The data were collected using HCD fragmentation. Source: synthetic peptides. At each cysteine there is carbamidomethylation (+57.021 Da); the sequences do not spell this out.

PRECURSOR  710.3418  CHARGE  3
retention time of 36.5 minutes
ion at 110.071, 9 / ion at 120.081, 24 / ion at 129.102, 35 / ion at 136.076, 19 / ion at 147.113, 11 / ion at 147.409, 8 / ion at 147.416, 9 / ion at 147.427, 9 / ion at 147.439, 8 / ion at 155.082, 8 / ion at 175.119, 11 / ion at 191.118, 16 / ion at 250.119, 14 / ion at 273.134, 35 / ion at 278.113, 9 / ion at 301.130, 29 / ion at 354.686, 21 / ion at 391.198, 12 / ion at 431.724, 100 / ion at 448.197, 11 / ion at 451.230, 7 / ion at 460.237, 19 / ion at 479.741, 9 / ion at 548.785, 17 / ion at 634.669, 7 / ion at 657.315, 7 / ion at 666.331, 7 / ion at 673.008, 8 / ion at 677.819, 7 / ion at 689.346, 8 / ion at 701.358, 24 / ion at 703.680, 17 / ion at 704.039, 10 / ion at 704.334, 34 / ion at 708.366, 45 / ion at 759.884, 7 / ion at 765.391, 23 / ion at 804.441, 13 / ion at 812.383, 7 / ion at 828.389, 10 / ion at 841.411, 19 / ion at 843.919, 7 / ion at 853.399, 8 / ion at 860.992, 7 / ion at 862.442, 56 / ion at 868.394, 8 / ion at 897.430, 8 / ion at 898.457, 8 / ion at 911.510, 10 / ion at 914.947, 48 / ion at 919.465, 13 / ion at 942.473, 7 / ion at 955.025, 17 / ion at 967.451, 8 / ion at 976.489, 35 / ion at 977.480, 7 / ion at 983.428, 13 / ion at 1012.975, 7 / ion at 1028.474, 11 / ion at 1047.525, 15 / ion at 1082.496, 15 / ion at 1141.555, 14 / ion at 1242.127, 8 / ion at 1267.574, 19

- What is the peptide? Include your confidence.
  NWFYKEDVAGGPGPTTYAR
P(correct): 0.99
Could also be: none

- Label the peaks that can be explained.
  175.12 → y_1+ +R
708.37 → y_6+
354.69 → y_6++
765.39 → y_7+ +G
862.44 → y_8+ +P
431.72 → y_8++
919.47 → y_9+ +G
460.24 → y_9++
976.49 → y_10+ +G
1047.53 → y_11+ +A
759.88 → y_15++
841.41 → y_16++ +Y
914.95 → y_17++ +F
301.13 → b_2+ +NW
448.20 → b_3+ +F
868.39 → b_6+ +YKE
983.43 → b_7+ +D
1082.50 → b_8+ +V
1267.57 → b_11+ +AGG
451.23 → y_9-H2O++
479.74 → y_10-H2O++
273.13 → a_2+
704.33 → precursor-H2O+++
155.08 → int GP
120.08 → immonium F
136.08 → immonium Y

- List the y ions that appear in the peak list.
  y1, y6, y7, y8, y9, y10, y11, y15, y16 and y17.

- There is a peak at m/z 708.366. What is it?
  The annotation at m/z 708.366 is y_6+, which stands for the last 6 residues (PTTYAR), charge 1+.

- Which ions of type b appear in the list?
  b2, b3, b6, b7, b8 and b11.

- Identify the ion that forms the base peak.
  m/z 431.724 = y_8++; the last 8 residues (PGPTTYAR), charge 2+.